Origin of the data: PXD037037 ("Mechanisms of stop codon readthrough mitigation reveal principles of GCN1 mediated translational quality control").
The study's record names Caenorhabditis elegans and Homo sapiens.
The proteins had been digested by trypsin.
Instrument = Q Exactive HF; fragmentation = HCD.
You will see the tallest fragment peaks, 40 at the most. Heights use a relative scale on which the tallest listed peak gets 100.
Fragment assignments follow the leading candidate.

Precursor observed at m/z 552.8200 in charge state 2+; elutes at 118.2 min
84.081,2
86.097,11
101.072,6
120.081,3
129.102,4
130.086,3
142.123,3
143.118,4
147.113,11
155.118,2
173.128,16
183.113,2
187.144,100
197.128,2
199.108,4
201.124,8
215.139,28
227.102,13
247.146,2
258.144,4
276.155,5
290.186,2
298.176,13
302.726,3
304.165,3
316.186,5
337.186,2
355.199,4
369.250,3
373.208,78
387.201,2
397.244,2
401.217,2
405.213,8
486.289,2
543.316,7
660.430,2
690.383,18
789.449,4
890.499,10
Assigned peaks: {"84.08": "imm K-NH3", "86.10": "imm L/I", "120.08": "imm F", "129.10": "y1-H2O", "130.09": "y1-NH3", "147.11": "y1", "173.13": "int TV-CO", "183.11": "int TV-H2O", "187.14": "a2", "197.13": "b2-H2O", "199.11": "int PE-CO", "201.12": "int TV", "215.14": "b2", "227.10": "int PE", "247.15": "int VF", "258.14": "y2-H2O", "276.16": "y2", "298.18": "b3-H2O", "304.17": "int VFG", "316.19": "b3", "355.20": "y3-H2O", "373.21": "y3", "397.24": "b4-H2O", "405.21": "int TVFG", "486.29": "y4", "543.32": "y5", "690.38": "y6", "789.45": "y7", "890.50": "y8"}
Matches:
- TLTVFGIPEK [near certain, 99%]
Modifications: none; Chemical formula: C52H85N11O15; Observed mass: 1103.625 Da